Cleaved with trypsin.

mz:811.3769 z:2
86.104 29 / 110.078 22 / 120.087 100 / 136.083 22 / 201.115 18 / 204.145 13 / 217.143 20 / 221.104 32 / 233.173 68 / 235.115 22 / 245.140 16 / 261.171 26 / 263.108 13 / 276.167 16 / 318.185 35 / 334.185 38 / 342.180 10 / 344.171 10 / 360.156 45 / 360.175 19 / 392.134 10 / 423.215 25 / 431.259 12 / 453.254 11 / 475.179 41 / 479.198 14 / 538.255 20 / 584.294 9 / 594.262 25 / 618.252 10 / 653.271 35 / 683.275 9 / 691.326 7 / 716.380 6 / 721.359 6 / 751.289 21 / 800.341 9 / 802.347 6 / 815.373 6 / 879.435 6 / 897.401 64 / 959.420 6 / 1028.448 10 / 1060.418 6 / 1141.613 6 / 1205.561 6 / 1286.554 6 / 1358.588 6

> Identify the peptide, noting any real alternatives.
FLGYLMPFDDFEK (99%)

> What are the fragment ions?
423.22 y3 | 538.26 y4 | 653.27 y5 | 800.34 y6 | 897.40 y7 | 1028.45 y8 | 318.19 b3 | 1286.55 y10-H2O | 233.17 a2 | 802.35 parent-H2O^2 | 342.18 internal LMP | 360.16 internal PFD | 475.18 internal PFDD | 751.29 internal PFDDFE

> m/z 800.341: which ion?
m/z 800.341 is y6: the last 6 residues (FDDFEK), charge 1+.

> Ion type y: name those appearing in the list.
y3, y4, y5, y6, y7 and y8.

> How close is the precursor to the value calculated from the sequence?
Error -8.7 ppm vs. calculated m/z 811.3840.